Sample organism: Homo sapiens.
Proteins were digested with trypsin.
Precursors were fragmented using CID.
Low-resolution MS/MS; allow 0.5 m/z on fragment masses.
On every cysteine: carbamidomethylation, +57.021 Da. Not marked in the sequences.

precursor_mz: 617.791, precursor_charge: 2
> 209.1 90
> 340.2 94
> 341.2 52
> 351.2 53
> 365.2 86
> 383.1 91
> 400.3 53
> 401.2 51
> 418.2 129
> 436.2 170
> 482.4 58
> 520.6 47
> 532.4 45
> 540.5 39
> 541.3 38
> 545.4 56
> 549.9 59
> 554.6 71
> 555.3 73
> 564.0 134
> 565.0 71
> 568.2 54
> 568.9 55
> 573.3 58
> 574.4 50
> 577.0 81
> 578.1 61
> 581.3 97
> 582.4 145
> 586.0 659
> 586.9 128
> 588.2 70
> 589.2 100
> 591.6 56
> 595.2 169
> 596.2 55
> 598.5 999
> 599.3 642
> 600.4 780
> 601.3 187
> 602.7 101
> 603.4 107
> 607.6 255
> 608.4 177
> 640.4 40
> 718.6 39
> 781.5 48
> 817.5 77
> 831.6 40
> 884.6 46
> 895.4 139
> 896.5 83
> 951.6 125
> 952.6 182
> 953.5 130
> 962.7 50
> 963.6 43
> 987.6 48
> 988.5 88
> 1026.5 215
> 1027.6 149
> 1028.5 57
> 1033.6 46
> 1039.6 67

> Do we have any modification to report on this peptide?
Yes, namely oxidation on M10.

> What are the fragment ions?
351.2  y3 +GM[Oxidation]K
482.4  y4 +M
595.2  y5 +L
781.5  y7 +SV
895.4  y8 +N
1026.5  y9 +M
582.4  y10++ +H
209.1  b2 +AH
340.2  b3 +M
640.4  b6 +NSV
884.6  b8 +LM
436.2  b4-H2O
596.2  y5 iso1
896.5  y8 iso1
1027.6  y9 iso1

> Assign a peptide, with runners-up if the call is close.
AHMNSVLMGM[Oxidation]K (95%) or AHMNSVLM[Oxidation]GMK (5%)
The peaks do not settle the modification site.

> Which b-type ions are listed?
b2, b3, b6 and b8.

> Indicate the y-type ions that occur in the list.
y3, y4, y5, y7, y8, y9 and y10.

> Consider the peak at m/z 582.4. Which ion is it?
m/z 582.4 is assigned as y10++, that is, the last 10 residues (HMNSVLMGMK), charge 2+.

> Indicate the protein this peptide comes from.
Charged multivesicular body protein 3 (CHMP3, Q9Y3E7), residues 82 to 92.